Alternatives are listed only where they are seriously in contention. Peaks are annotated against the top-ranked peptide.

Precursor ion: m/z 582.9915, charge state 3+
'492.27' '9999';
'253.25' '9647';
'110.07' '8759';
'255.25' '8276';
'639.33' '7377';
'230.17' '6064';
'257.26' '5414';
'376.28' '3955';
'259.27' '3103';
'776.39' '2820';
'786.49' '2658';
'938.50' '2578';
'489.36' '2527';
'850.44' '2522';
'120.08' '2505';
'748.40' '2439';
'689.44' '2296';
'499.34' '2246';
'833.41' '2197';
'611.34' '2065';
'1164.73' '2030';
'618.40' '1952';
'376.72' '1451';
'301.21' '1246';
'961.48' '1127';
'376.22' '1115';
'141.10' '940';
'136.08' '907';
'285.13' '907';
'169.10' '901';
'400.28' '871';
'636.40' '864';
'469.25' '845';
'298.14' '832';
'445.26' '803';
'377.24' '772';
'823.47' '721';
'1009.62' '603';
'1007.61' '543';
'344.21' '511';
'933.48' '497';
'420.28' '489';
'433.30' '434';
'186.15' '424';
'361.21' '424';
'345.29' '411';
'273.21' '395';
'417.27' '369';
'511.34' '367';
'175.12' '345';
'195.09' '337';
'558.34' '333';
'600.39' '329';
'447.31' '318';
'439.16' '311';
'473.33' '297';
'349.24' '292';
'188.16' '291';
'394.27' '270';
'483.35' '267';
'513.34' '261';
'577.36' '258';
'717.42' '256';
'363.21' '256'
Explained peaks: 110.07 (immonium H) | 120.08 (immonium F) | 141.10 (internal-PA-CO) | 169.10 (internal-PA) | 195.09 (internal-HG) | 230.17 (cleaved tag) | 285.13 (internal-FH) | 298.14 (internal-PAE) | 349.24 (a1) | 376.28 (y1) | 377.24 (b1) | 489.36 (y2) | 492.27 (b2) | 600.39 (y3-H2O) | 611.34 (a3) | 618.40 (y3) | 639.33 (b3) | 689.44 (y4) | 748.40 (a4) | 776.39 (b4) | 786.49 (y5) | 833.41 (b5) | 933.48 (a6) | 961.48 (b6)
Proposed peptides:
- [+229.1629]-FDFHGQPAELK[+229.1629], 99%
Molecular formula: C76[13C]8H125N17[15N]2O21; Theoretical neutral mass: 1745.9507 Da; Mass error: +1.2 ppm; Backbone bonds with an ion: 10 of 10; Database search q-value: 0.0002; Observed mass: 1745.953 Da

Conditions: The specimen is from Lathyrus oleraceus subsp. oleraceus. Conditions of this sample: material: seed protein isolate. Digested with trypsin. Analysis was carried out on Q Exactive.